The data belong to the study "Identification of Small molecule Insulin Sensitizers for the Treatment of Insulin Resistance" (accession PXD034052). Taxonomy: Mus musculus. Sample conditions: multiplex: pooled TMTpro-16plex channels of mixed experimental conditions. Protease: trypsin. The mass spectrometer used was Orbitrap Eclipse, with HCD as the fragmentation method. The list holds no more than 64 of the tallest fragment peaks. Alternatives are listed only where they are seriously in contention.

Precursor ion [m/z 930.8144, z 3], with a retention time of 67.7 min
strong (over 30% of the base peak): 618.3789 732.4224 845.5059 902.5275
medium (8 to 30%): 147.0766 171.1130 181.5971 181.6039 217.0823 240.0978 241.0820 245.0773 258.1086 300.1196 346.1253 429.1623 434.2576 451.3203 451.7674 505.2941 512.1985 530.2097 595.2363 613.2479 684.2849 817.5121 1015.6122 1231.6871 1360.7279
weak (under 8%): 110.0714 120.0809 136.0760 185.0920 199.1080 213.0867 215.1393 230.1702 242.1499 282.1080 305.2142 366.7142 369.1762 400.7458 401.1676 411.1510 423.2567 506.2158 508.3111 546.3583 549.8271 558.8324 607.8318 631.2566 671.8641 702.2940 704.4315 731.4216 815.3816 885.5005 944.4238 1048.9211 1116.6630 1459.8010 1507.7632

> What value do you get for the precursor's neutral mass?
Subtract 1.00728 from the m/z and multiply the result by 3: 2789.421 Da.

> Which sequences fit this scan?
[TMTpro]-EALNIGLTDEVLQPSDETTALEQ
P(correct): 99%

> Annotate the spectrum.
147.0766 (y1 +Q) | 434.2576 (b1 +[TMTpro]-E) | 505.2941 (b2 +A) | 618.3789 (b3 +L) | 732.4224 (b4 +N) | 845.5059 (b5 +I) | 902.5275 (b6 +G) | 1015.6122 (b7 +L) | 1116.6630 (b8 +T) | 1231.6871 (b9 +D) | 1360.7279 (b10 +E) | 1459.8010 (b11 +V) | 258.1086 (y2-H2O) | 885.5005 (b6-NH3) | 704.4315 (a4) | 817.5121 (a5) | 171.1130 (internal IG) | 185.0920 (internal PS) | 215.1393 (internal LT) | 217.0823 (internal TD) | 242.1499 (internal LQ) | 245.0773 (internal DE) | 282.1080 (internal PSD-H2O) | 300.1196 (internal PSD) | 346.1253 (internal TDE) | 429.1623 (internal PSDE) | 530.2097 (internal PSDET) | 631.2566 (internal PSDETT) | 305.2142 (cleaved tag)